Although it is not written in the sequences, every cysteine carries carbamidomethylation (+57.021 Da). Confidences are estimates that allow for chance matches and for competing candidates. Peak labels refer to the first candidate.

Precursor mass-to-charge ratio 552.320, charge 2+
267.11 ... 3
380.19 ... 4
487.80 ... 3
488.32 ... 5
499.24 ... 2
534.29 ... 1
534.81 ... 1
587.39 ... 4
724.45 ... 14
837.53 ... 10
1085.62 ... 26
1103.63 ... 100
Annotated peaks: {"488.32": "y3", "587.39": "y4", "724.45": "y5", "837.53": "y6", "487.80": "y7++", "267.11": "b2", "380.19": "b3", "499.24": "b4-H2O", "1103.63": "precursor"}
Peptide: EHLHVVK[+86.0368]R, probability 0.85
Modifications: hydroxyisobutyrylation on K7
Molecular formula: C49H82N16O13
Calculated mass: 1102.6247 Da
Share of listed intensity explained: 83%
From protein: Protein ERGIC-53 (Lman1, Q9D0F3)
Measured neutral mass: 1102.625 Da
Order not shown by the fragments: V6-R8

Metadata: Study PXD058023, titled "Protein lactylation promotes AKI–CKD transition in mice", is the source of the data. The origin of the sample is Mus musculus. Recorded for this sample: material: kidney. Digestion was done with trypsin. Data acquired on timsTOF Pro. Fragment m/z values are singly charged equivalents where a charge could be assigned, and as recorded otherwise.